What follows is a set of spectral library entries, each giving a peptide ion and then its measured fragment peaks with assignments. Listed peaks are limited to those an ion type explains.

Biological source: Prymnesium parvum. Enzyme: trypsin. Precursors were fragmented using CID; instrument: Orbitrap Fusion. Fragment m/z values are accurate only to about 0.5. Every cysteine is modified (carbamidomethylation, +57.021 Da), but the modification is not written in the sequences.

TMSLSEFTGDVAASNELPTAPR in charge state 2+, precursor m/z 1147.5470
343.3;4 (y3)
502.3;5 (b5-H2O)
541.3;100 (y5)
654.6;6 (y6)
879.2;6 (y17-H2O(2+))
897.6;19 (y8)
984.6;43 (y9)
985.5;8 (y9 M+1)
988.3;5 (y19(2+))
1055.6;30 (y10)
1056.6;14 (y10 M+1)
1069.4;6 (b10)
1126.6;36 (y11)
1127.5;10 (y11 M+1)
1221.5;8 (b12-H2O)
1239.7;8 (b12)
1240.6;5 (b12 M+1)
1310.6;6 (b13)
1311.6;4 (b13 M+1)
1340.7;10 (y13)
1379.5;5 (b14-H2O)
1397.8;32 (y14)
1398.6;7 (y14 M+1)
1498.8;9 (y15)
1499.8;6 (y15 M+1)
1622.7;6 (b16-H2O)
1640.7;12 (b16)
1645.8;6 (y16)
1735.7;17 (b17-H2O)
1753.9;58 (b17)
1754.8;31 (b17 M+1)
1951.9;7 (b19)
Conf.: 99%

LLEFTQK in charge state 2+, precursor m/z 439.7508
199.1;46 (a2)
227.2;42 (b2)
356.2;8 (b3)
357.1;2 (b3 M+1)
376.2;4 (y3)
383.2;2 (y6(2+))
430.8;11 (p-H2O(2+))
523.3;13 (y4)
524.3;5 (y4 M+1)
604.4;3 (b5)
634.2;2 (y5-H2O)
652.3;100 (y5)
653.3;46 (y5 M+1)
765.5;7 (y6)
766.5;4 (y6 M+1)
Conf.: 99%

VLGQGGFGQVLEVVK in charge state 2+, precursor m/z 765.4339
246.2;9 (y2)
345.3;20 (y3)
398.2;22 (b4)
436.2;6 (y8(2+))
438.3;8 (b5-NH3)
474.3;38 (y4)
587.4;28 (y5)
621.8;7 (y12-H2O(2+))
630.8;14 (y12(2+))
642.4;18 (b7-NH3)
659.4;99 (b7)
660.2;8 (b7 M+1)
686.5;17 (y6)
715.9;14 (y14(2+))
756.4;73 (p-H2O(2+))
814.5;11 (y7)
826.5;5 (b9-H2O)
844.5;13 (b9)
871.6;75 (y8)
943.5;15 (b10)
1018.7;28 (y9)
1038.6;5 (b11-H2O)
1056.8;6 (b11)
1075.6;43 (y10)
1132.7;100 (y11)
1185.7;23 (b12)
1284.7;20 (b13)
1317.8;23 (y13)
1383.8;29 (b14)
Conf.: 99%